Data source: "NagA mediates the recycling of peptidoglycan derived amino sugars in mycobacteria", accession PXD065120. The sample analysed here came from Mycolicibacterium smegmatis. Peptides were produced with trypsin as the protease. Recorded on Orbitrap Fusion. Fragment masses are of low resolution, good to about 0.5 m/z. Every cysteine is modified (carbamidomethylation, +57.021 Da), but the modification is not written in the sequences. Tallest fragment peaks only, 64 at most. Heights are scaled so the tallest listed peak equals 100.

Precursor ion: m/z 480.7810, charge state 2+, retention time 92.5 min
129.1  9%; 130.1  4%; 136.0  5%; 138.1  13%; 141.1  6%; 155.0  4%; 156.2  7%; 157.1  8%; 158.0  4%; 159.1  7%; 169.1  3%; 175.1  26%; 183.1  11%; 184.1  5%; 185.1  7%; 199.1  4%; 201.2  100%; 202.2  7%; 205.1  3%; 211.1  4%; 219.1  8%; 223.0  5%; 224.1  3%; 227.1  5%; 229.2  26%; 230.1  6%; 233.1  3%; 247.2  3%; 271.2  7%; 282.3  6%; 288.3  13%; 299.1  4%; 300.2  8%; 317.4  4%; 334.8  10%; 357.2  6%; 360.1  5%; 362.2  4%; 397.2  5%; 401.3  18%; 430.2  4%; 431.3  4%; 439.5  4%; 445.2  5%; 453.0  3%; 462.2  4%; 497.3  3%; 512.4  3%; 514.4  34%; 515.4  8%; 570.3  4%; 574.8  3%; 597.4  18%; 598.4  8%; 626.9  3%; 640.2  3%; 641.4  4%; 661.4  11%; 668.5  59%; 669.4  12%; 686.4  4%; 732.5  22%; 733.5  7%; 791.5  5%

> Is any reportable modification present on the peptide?
Yes, the peptide carries oxidation on M4.

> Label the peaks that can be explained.
175.1 y1, 288.3 y2, 401.3 y3, 514.4 y4, 661.4 y5, 732.5 y6, 229.2 b2, 300.2 b3, 271.2 y2-NH3, 497.3 y4-NH3, 211.1 b2-H2O, 201.2 a2, 515.4 y4 13C, 733.5 y6 13C

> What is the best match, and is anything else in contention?
DLAM[Oxidation]LLLR, 99%